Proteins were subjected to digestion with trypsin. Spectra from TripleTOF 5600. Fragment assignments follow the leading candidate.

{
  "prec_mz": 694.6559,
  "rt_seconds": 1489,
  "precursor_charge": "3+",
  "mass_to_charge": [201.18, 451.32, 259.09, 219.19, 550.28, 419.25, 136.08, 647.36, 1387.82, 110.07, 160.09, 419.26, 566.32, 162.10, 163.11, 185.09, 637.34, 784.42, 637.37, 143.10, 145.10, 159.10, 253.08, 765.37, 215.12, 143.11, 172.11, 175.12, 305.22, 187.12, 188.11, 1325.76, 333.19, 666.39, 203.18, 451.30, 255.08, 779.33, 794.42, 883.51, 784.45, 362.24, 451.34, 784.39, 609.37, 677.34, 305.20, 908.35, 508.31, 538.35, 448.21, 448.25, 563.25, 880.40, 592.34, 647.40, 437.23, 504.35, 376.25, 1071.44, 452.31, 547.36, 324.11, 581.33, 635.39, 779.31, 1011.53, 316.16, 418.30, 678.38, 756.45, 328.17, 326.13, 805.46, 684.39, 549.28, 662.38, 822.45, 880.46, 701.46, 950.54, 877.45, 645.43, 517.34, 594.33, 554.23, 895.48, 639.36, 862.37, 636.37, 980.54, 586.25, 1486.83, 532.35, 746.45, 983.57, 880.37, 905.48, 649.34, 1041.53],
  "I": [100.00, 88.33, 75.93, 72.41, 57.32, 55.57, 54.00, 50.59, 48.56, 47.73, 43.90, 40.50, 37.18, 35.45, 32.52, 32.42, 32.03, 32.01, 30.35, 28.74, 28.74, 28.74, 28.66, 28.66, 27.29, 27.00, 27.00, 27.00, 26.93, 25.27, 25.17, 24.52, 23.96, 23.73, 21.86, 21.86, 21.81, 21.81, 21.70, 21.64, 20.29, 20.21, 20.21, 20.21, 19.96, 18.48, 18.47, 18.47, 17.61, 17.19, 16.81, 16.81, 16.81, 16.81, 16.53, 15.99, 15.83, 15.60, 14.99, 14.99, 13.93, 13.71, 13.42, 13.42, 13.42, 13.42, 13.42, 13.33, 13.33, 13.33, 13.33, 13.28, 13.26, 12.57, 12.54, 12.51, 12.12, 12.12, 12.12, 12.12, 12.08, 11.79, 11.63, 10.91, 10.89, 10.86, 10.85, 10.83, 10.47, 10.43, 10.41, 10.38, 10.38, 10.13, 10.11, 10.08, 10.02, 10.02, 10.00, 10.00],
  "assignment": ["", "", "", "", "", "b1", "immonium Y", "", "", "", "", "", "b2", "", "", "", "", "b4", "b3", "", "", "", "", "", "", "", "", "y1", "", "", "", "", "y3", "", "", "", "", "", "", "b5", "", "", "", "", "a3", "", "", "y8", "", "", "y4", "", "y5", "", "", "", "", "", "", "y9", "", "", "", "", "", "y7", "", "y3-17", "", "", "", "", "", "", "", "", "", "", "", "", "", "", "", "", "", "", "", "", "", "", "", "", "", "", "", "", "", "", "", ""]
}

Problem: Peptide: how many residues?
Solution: 15 residues.

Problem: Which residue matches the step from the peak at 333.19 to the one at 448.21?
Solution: The spacing comes out at 115.02. That corresponds to aspartate (D), residue mass 115.03.

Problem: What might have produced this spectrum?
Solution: [iTRAQ8plex]-NFAFVQYESEDDASR [very strong, 99%]

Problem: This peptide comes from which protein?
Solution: RRM domain-containing protein (Ahy_A09g042456, A0A445BFZ2), residues 182 to 196 (shared; other genes: 1).

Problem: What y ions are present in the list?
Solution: y1, y3, y4, y5, y7, y8 and y9.

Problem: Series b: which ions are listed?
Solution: b1, b2, b3, b4 and b5.